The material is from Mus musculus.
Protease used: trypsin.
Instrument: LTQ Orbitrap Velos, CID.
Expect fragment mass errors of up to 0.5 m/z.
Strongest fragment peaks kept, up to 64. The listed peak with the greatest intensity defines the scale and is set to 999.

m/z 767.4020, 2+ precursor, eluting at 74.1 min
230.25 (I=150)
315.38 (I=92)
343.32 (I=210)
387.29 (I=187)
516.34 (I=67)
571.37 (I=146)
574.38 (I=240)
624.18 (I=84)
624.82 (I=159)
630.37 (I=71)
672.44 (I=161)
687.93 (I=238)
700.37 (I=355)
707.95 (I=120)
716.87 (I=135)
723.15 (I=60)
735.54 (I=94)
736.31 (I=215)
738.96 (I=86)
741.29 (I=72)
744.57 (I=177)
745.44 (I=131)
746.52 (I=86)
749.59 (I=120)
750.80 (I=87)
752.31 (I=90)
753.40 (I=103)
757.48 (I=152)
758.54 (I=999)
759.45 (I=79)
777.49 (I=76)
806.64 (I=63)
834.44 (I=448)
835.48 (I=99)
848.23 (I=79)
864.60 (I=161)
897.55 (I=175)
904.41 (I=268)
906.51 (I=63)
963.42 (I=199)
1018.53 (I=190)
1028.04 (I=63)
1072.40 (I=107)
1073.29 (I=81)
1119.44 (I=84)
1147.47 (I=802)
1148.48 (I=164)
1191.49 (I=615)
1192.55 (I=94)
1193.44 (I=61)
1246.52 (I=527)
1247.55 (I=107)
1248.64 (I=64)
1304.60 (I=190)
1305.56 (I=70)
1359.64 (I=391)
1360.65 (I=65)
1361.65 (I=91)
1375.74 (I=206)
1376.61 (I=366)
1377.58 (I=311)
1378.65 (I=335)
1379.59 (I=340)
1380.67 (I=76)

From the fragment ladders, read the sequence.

For the precursor at m/z 767.4020 in charge state 2+, the neutral mass is 1532.789 Da.

We read the y series from the C-terminus, starting from water plus a proton (19.018):
y? 387.29: +368.27 = residues not identified by this step
y? 516.34: +129.05 = E
y? 630.37: +114.03 = N
y? 777.49: +147.12 = F
y? 834.44: +56.95 = G
y? 963.42: +128.98 = E
y? 1191.49: +228.07 = C(+125.05)
Step from the final y ion to the whole peptide (MH+): 342.31 = L/I with the terminal +229.16

b series, read from the N-terminus, starting from a proton (1.007):
b1 343.32: +342.31 = L/I with the terminal +229.16
b2 571.37: +228.05 = C(+125.05)
b3 700.37: +129.00 = E
b4 757.48: +57.11 = G
b5 904.41: +146.93 = F
b6 1018.53: +114.12 = N
b7 1147.47: +128.94 = E
b8 1246.52: +99.05 = V
b9 1359.64: +113.12 = L/I
Last b ion to whole peptide (MH+, less water): 156.15 = R

Sequence matched: [TMT6plex]-LC[Nethylmaleimide]EGFNEVLR (theoretical mass 1532.786 Da). Telling L from I takes more than these masses.

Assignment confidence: almost certain, 99%
Labelled peaks: b1 at 343.32, y3 at 387.29, y4 at 516.34, b2 at 571.37, y5 at 630.37, a3 at 672.44, b3 at 700.37, b4 at 757.48, precursor-18^2 at 758.54, y6 at 777.49, y7 at 834.44, y7 M+1 at 835.48, b5 at 904.41, y8 at 963.42, b6 at 1018.53, b7 at 1147.47, b7 M+1 at 1148.48, y9 at 1191.49, y9 M+1 at 1192.55, b8 at 1246.52, b8 M+1 at 1247.55, b9 at 1359.64, b9 M+1 at 1360.65